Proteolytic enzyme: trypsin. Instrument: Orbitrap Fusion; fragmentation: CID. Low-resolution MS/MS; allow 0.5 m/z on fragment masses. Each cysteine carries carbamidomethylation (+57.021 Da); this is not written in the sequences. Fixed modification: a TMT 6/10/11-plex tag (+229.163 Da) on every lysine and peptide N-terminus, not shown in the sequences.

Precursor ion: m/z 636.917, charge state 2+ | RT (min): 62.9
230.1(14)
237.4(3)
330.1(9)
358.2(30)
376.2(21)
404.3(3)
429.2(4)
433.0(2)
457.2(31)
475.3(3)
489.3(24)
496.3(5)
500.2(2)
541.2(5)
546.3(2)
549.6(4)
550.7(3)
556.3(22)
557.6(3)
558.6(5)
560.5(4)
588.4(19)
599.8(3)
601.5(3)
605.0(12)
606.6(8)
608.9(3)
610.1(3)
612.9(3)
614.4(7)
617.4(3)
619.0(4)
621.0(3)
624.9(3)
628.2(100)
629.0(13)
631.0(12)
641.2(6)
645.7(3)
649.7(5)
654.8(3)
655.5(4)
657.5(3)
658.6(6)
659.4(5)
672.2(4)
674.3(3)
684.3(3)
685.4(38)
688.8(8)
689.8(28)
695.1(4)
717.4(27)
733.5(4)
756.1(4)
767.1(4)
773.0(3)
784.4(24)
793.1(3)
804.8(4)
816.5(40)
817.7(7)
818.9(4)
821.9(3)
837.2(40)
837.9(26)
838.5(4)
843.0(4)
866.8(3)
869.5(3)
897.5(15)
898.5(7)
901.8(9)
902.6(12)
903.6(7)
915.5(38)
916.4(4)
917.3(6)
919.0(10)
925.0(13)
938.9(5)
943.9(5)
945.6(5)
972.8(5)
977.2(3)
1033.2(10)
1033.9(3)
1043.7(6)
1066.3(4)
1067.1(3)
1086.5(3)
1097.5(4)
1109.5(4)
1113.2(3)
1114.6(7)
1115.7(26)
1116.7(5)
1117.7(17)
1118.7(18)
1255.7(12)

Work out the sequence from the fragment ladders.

The neutral mass is 1271.819 Da for the 2+ precursor at m/z 636.917.

Starting from water plus a proton (19.018), the y series reads from the C-terminus:
y1 376.2: +357.2 = K(+229.16)
y2 489.3: +113.1 = L/I
y3 588.4: +99.1 = V
y4 717.4: +129.0 = E
y5 816.5: +99.1 = V
y6 915.5: +99.0 = V
Delta mass, final y ion to intact peptide (MH+): 357.3 = Q with the terminal +229.16

The b series is read from the N-terminus and starts from a proton (1.007):
b1 358.2: +357.2 = Q with the terminal +229.16
b2 457.2: +99.0 = V
b3 556.3: +99.1 = V
b4 685.4: +129.1 = E
b5 784.4: +99.0 = V
b6 897.5: +113.1 = L/I
Remaining mass between the last b ion and MH+ - H2O: 357.3 = K(+229.16)

The matched sequence, QVVEVLK, has a theoretical mass of 1271.822 Da. The masses do not tell L from I, so that choice is not read from the ladders.

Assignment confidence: confident, 99%
Explained peaks: 628.2 = parent-H2O++, 816.5 = y5, 685.4 = b4, 915.5 = y6, 457.2 = b2, 358.2 = b1, 717.4 = y4, 489.3 = y2, 784.4 = b5, 556.3 = b3, 376.2 = y1, 588.4 = y3, 897.5 = b6, 330.1 = a1, 429.2 = a2, 916.4 = y6 13C, 869.5 = a6